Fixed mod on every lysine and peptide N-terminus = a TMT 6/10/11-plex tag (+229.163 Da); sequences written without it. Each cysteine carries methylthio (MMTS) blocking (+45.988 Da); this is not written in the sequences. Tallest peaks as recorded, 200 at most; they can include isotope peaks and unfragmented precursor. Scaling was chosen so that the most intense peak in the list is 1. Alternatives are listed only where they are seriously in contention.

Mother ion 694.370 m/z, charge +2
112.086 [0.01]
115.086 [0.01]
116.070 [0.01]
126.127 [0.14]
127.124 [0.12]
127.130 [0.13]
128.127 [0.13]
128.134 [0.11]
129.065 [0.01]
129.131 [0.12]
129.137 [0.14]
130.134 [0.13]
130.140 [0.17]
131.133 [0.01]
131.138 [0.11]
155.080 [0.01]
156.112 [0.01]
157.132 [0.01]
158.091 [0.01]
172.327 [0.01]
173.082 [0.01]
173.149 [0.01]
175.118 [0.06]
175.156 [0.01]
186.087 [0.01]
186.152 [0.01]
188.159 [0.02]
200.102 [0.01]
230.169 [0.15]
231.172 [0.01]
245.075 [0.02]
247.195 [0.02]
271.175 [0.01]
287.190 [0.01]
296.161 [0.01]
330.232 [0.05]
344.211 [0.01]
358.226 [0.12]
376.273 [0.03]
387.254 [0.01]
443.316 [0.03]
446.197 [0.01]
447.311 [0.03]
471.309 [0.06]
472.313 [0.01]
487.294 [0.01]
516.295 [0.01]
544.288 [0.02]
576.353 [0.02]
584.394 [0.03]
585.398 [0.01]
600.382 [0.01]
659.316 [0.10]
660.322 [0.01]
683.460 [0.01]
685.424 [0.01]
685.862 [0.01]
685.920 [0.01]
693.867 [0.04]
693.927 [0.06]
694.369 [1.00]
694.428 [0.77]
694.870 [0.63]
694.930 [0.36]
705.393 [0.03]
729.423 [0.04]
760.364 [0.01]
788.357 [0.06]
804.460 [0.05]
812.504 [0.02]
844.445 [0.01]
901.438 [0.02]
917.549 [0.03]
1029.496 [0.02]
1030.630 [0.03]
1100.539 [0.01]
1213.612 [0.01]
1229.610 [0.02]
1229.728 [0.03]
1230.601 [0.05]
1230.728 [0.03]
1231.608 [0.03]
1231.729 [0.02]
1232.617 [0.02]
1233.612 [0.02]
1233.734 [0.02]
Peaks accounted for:
y1+ +R	175.118
y4+ +QAL	487.294
y5+ +L	600.382
y6+ +E	729.423
y7+ +D	844.445
b1+ +G	287.190
b2+ +G	344.211
b4+ +AE	544.288
b5+ +D	659.316
b6+ +E	788.357
b7+ +L	901.438
b8+ +Q	1029.496
b9+ +A	1100.539
b10+ +L	1213.612
y1-NH3+	158.091
y2-NH3+	271.175
a3+	387.254
a4+	516.295
a6+	760.364
parent-NH3++	685.862
parent++	694.369
immonium R-NH3	112.086
whole tag	230.169
tag reporter	126.127
tag reporter	127.124
tag reporter	127.130
tag reporter	128.127
tag reporter	128.134
tag reporter	129.131
tag reporter	129.137
tag reporter	130.134
tag reporter	130.140
tag reporter	131.133
tag reporter	131.138
whole tag isotope	231.172
b5+ isotope	660.322
parent++ isotope	694.870
Ranking: {"GGAEDELQALR": "99%"}
Calculated monoisotopic mass: 1386.7306 Da
Bonds covered: 9 of 10
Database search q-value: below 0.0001
From protein: Plectin (Plec, P30427)
Protein positions: 1609-1619
Taxon: Rattus norvegicus
Precursor neutral mass: 1386.725 Da
Residues the ladder does not order: A3-E4

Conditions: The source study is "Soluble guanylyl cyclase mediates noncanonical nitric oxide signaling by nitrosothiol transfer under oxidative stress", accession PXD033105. Species in the dataset: Mus musculus and Rattus norvegicus. Proteins were cut into peptides with trypsin. Spectra were acquired on Q Exactive HF.